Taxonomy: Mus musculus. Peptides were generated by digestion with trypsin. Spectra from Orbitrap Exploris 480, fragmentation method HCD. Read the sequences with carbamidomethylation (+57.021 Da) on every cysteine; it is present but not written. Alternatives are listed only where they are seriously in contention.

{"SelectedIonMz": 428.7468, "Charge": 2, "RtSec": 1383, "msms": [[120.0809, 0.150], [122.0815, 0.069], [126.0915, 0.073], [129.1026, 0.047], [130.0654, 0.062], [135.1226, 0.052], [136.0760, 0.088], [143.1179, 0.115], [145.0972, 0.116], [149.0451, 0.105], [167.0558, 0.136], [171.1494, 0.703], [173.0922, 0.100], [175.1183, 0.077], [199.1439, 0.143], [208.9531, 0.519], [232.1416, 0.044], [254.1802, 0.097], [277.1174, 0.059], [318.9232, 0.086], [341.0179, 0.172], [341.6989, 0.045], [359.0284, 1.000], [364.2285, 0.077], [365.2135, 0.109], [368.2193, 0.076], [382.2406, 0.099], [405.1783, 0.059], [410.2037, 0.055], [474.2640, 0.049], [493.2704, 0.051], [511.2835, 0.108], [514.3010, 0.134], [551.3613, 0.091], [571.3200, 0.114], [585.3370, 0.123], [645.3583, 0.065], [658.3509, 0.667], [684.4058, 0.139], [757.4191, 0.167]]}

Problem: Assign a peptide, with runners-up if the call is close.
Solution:
#1 VVFEQTK[Label:13C(6)] | 99%

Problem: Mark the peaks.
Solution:
* 120.08 = imm. F
* 135.12 = y1-H2O
* 171.15 = a2
* 199.14 = b2
* 254.18 = y2
* 364.23 = y3-H2O
* 365.21 = y3-NH3
* 382.24 = y3
* 405.18 = internal FEQ
* 493.27 = y4-H2O
* 511.28 = y4
* 658.35 = y5
* 757.42 = y6

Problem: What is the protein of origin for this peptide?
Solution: Triosephosphate isomerase (Tpi1, P17751), residues 143 to 149.

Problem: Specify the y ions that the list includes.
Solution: y2, y3, y4, y5 and y6.

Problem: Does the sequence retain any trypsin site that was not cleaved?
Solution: None present.